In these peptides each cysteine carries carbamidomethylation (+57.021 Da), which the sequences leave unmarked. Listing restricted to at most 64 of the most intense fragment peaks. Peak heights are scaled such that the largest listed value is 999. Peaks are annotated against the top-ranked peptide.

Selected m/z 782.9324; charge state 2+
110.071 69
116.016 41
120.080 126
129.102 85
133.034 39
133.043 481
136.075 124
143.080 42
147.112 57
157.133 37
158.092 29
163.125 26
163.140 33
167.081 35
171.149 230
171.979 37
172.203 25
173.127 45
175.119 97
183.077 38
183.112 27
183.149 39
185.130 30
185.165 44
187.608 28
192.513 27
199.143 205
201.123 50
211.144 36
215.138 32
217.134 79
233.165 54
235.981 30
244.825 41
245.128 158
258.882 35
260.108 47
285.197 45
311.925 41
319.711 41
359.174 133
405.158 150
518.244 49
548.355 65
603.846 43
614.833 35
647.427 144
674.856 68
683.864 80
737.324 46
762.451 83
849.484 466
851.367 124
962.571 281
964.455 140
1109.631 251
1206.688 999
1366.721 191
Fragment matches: 120.080 imm(F) | 133.043 imm(C(cam)) | 158.092 y1-17 | 171.149 a2 | 173.127 int LS-28 | 175.119 y1 | 183.112 int LS-18 | 199.143 b2 | 201.123 int LS | 217.134 int PF-28 | 245.128 int PF | 260.108 int VC | 359.174 b3 | 405.158 int CPF | 518.244 int CPFL | 548.355 y4 | 603.846 y10^2 | 647.427 y5 | 674.856 y11-18^2 | 683.864 y11^2 | 762.451 y6 | 849.484 y7 | 962.571 y8 | 1109.631 y9 | 1206.688 y10 | 1366.721 y11
Plausible peptides:
  VVCPFLSDVFLIR - 99%
Modified residues: only the fixed ones
Elemental formula: C74H117N17O18S
Theoretical neutral mass: 1563.8483 Da
Protein match: RelA/SpoT domain protein (HMP0721_0020, E6MDD8)
Protein's organism: Pseudoramibacter alactolyticus
Order not shown by the fragments: F10-I12

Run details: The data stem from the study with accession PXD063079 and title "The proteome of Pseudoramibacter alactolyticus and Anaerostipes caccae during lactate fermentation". Organisms in this study: Anaerostipes caccae and Pseudoramibacter alactolyticus. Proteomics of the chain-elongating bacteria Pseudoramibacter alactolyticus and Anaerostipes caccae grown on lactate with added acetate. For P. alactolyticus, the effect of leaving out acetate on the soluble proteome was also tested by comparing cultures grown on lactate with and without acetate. The sample: material: cells; time: mid-exponential phase. The enzyme used for digestion was trypsin. Instrument used: Q Exactive. Fragmentation used: HCD.